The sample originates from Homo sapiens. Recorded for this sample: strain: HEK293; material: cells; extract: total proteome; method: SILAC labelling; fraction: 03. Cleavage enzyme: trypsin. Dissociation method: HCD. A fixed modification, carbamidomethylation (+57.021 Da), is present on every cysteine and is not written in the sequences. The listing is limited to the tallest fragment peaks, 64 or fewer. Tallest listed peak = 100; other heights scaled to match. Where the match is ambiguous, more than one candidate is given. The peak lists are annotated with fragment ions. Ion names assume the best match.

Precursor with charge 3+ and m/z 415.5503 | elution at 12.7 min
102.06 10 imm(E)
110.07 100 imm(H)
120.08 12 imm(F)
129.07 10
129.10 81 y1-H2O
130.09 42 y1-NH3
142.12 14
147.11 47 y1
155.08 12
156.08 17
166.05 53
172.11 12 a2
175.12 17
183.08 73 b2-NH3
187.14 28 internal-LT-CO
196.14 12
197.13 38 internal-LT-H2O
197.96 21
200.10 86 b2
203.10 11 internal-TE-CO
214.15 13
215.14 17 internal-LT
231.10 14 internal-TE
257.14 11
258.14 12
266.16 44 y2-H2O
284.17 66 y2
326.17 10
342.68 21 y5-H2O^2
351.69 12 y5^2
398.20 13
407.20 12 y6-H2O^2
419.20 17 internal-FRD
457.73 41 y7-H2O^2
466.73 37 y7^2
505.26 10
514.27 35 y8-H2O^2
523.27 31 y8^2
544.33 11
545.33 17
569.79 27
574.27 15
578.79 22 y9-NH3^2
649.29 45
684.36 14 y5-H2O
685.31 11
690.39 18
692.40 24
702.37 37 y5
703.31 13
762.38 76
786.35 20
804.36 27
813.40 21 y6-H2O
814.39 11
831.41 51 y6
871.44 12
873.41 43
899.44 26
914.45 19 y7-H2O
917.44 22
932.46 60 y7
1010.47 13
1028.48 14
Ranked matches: {"AQLTEFRDHK": "99%"}
Molecular formula: C54H85N17O17
Mass error: -1.5 ppm
Order not fixed by the main ion series: A1-Q2, F6-D8